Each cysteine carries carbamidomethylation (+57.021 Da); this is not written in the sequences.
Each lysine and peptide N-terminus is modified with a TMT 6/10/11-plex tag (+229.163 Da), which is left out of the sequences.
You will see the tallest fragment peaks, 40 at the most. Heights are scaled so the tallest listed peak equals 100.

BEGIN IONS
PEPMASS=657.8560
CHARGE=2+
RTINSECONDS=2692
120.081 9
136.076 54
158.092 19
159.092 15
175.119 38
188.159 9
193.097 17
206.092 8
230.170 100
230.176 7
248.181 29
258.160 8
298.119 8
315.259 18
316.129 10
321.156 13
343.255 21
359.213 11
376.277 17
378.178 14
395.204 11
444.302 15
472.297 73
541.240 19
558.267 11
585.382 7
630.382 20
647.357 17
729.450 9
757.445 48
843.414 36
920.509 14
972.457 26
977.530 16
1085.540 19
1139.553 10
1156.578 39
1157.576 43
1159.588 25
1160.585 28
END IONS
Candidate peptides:
  LEWVYGYR [99%]
Calculated mass: 1313.6971 Da | Precursor error: +0.3 ppm | Intensity explained: 67% | Bond coverage: 6 of 7 | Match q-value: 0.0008 | Observed mass: 1313.697 Da | Order not fixed by the main ion series: W3-V4
Fragment matches: 136.076 = immonium Y; 158.092 = y1-NH3; 159.092 = immonium W; 175.119 = y1; 230.170 = tag ion; 298.119 = int(EW-H2O); 315.259 = a1; 316.129 = int(EW); 321.156 = y2-NH3; 343.255 = b1; 378.178 = y3-NH3; 395.204 = y3; 444.302 = a2; 472.297 = b2; 541.240 = y4-NH3; 558.267 = y4; 630.382 = a3; 729.450 = a4; 757.445 = b4; 843.414 = y6; 920.509 = b5; 972.457 = y7; 977.530 = b6

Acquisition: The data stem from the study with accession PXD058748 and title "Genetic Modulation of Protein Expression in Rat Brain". Species sampled: Rattus norvegicus. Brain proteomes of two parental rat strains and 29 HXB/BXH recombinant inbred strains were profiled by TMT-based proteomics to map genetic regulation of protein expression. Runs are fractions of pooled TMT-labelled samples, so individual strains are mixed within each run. Recorded for this sample: material: whole brain. Digestion: trypsin. Which instrument and fragmentation? Orbitrap Fusion and HCD.